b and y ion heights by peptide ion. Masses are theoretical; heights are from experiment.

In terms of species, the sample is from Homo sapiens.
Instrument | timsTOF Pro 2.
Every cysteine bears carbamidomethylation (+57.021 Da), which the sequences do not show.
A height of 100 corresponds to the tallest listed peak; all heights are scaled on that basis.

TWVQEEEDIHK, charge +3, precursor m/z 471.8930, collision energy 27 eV
256.645 9 y4++
284.172 28 y2
288.134 59 b2
387.203 36 b3
397.256 42 y3
512.283 69 y4
514.238 28 y8++
563.772 44 y9++
641.325 52 y5
644.304 40 b5
656.812 46 y10++
770.368 32 y6
773.346 29 b6
899.411 100 y7
1027.469 4 y8

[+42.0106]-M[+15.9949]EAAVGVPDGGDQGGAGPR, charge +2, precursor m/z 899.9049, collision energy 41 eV
272.172 4 y2
319.096 43 b2
329.193 20 y3
390.133 51 b3
461.170 71 b4
514.273 54 y6
560.238 29 b5
617.260 100 b6
642.332 9 y7
716.328 73 b7
814.380 21 y9
871.402 39 y10
986.429 28 y11
1083.481 41 y12
1239.571 46 y14

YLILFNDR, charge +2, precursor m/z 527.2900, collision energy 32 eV
277.155 22 b2
290.146 16 y2
390.239 20 b3
404.189 15 y3
503.323 13 b4
551.257 100 y4
664.341 62 y5
777.425 39 y6
890.509 13 y7

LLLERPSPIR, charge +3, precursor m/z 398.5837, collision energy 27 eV
288.203 20 y2
363.224 21 y6++
385.256 26 y3
427.746 27 y7++
472.288 21 y4
484.288 100 y8++
540.830 25 y9++
569.341 28 y5
725.442 11 y6
967.568 7 y8

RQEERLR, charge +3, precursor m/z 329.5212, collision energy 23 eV
287.177 77 y4++
288.203 36 y2
351.698 61 y5++
406.722 64 b6++
414.210 100 b3
415.728 61 y6++
444.304 67 y3
543.252 65 b4
573.347 37 y4
830.448 34 y6

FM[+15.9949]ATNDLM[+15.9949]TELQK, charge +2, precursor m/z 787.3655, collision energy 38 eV
275.171 87 y2
366.148 45 b3
388.255 75 y3
517.298 96 y4
618.346 69 y5
696.266 100 b6
809.350 45 b7
878.465 18 y7
956.385 49 b8
993.492 33 y8
1057.433 5 b9
1107.535 34 y9
1208.583 14 y10
1279.620 74 y11

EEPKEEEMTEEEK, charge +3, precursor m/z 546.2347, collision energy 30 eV
534.241 100 y4
613.283 69 b5
635.288 39 y5
641.279 82 y10++
689.806 93 y11++
742.325 33 b6
766.329 45 y6
871.368 43 b7

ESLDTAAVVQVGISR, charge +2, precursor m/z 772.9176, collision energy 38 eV
262.151 27 y2
330.166 45 b3
375.235 26 y3
432.257 30 y4
531.325 33 y5
546.241 47 b5
617.278 26 b6
659.383 33 y6
688.315 20 b7
758.452 75 y7
787.383 100 b8
857.520 21 y8
928.557 16 y9
999.595 8 y10
1014.510 42 b10
1100.642 27 y11
1215.669 6 y12